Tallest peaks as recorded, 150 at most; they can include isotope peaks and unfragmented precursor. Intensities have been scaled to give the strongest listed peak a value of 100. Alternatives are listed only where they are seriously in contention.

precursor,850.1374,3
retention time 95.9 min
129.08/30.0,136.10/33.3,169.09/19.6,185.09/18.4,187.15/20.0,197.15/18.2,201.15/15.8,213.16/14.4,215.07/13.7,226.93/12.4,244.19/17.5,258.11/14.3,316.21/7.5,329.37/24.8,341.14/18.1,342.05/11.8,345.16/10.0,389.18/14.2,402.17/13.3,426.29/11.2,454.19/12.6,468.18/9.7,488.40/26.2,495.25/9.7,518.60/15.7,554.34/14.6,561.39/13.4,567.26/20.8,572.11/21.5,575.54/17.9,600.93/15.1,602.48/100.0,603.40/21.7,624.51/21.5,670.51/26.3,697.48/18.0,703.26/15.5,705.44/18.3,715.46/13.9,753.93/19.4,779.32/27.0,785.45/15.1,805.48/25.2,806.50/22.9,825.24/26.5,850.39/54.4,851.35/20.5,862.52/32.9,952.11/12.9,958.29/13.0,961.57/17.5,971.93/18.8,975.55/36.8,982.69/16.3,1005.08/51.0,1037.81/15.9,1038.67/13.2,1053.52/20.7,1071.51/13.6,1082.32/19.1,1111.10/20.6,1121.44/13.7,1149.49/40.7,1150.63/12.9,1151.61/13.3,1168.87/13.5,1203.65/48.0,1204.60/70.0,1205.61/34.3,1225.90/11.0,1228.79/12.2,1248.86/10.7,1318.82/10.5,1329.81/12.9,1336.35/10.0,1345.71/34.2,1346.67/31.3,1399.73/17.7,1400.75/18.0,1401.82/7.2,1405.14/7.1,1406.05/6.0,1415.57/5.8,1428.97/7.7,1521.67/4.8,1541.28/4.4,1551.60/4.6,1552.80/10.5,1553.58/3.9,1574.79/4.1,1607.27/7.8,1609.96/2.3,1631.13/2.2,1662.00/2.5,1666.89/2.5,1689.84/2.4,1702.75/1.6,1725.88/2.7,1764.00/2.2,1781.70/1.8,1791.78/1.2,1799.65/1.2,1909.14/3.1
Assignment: VDNPDPERLIPVPMIGFKELLR 0.99
Backbone bonds with an ion: 10 of 21
Stretches of unproven order: V1-D2, P6-I10, P11-V12, P13-M14, F17-E19, L20-R22
Assigned peaks:
m/z 201.15: y3(2+) +LLR
m/z 805.48: y6 +FKE
m/z 862.52: y7 +G
m/z 975.55: y8 +I
m/z 488.40: y8(2+)
m/z 1203.65: y10 +PM
m/z 602.48: y10(2+)
m/z 1399.73: y12 +PV
m/z 1005.08: y17(2+)
m/z 1111.10: y19(2+) +PD
m/z 215.07: b2 +VD
m/z 426.29: b4 +NP
m/z 1149.49: b10
m/z 575.54: b10(2+)
m/z 1345.71: b12 +PV
m/z 1764.00: y15-18
m/z 197.15: b2-18
m/z 1725.88: b16-18
m/z 187.15: a2
m/z 1150.63: b10 M+1
m/z 1346.67: b12 M+1
m/z 1400.75: y12 M+1

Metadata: The sample originates from Xenopus laevis. The sample: material: egg extract; extract: biotinylated H3.3 N-terminal tail peptide pull-down, streptavidin beads. Protease used: trypsin. Spectra were acquired by HCD fragmentation; the instrument was Orbitrap Fusion. The fragment scans are low resolution (about ±0.5 m/z).